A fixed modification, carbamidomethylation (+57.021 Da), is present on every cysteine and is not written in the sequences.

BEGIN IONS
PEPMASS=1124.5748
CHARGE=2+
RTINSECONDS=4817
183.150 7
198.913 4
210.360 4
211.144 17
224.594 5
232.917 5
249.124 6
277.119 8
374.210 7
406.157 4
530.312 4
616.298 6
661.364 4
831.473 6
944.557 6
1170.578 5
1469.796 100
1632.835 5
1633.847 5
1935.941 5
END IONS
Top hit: FEEPLYPADELLGIASTNLR
Assignment confidence: high, 90%
Modifications: none
Molecular formula: C102H158N24O33
Precursor mass error: -3.2 ppm
Matched intensity: 85%
Cleavages seen: 7 of 19
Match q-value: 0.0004
From protein: methylcrotonoyl-CoA carboxylase (SMACR_05026, A0A8S9A7U3)
Protein positions: 369-388
Measured neutral mass: 2247.135 Da
Order not shown by the fragments: F1-E2, P4-L5, P7-L11, G13-I14, A15-R20
Peak labels:
- y14, 1469.796
- internal PL, 211.144
- b2, 277.119
- internal PL-28, 183.150
- internal PLY, 374.210
- y9, 944.557
- y8, 831.473
- b5, 616.298
- a2, 249.124
- y15 13C, 1633.847
- y15, 1632.835
- y6, 661.364
- b3, 406.157

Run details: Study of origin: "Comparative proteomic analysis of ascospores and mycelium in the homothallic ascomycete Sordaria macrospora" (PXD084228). The sample under study is from Sordaria macrospora. The sample: genotype: wild type; medium: SWG medium. For digestion, trypsin was used. MS instrument: Q Exactive HF | fragmentation: HCD.